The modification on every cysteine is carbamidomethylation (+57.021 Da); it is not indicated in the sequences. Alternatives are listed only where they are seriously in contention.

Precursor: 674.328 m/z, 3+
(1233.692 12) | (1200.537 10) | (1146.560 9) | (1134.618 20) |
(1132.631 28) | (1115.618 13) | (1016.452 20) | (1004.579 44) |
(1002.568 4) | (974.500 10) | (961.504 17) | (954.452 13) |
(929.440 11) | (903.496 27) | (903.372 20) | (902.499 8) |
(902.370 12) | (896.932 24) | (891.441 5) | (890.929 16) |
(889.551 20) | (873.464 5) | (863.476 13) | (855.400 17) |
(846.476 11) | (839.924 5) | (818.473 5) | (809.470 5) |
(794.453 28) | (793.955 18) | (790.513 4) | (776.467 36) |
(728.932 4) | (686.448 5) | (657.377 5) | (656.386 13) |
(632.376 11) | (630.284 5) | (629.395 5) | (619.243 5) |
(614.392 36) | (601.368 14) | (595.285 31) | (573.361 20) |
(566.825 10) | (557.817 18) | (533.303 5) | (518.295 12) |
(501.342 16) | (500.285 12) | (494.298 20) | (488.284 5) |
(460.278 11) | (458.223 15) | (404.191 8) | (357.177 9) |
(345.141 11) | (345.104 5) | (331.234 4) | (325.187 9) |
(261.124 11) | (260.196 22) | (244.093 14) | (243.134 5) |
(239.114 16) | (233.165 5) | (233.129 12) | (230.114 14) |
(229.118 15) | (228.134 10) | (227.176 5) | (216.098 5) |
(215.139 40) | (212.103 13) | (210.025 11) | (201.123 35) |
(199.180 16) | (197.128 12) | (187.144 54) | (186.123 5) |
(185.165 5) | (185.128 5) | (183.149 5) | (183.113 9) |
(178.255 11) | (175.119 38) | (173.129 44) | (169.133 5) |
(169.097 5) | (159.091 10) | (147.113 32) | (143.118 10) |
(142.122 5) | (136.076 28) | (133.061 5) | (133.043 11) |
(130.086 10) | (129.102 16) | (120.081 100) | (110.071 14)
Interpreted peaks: 129.102: y1-18 | 130.086: y1-17 | 133.043: Imm-C(cam) | 147.113: y1 | 201.123: a2 | 229.118: b2 | 260.196: y2 | 460.278: y4 | 573.361: y5 | 595.285: y10-18^2 | 686.448: y6 | 846.476: y7 | 896.932: y15^2 | 929.440: b8 | 954.452: y16^2 | 961.504: y8
Top candidate: LDNSRDLN[Deamidated]MDCIIAEIK (0.75); or LDN[Deamidated]SRDLNMDCIIAEIK (0.10)
Measured neutral mass: 2019.962 Da

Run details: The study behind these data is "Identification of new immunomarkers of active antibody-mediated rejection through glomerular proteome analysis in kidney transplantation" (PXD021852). The sample derives from Homo sapiens. Digestion: trypsin. Instrument for these spectra: Orbitrap Fusion Lumos.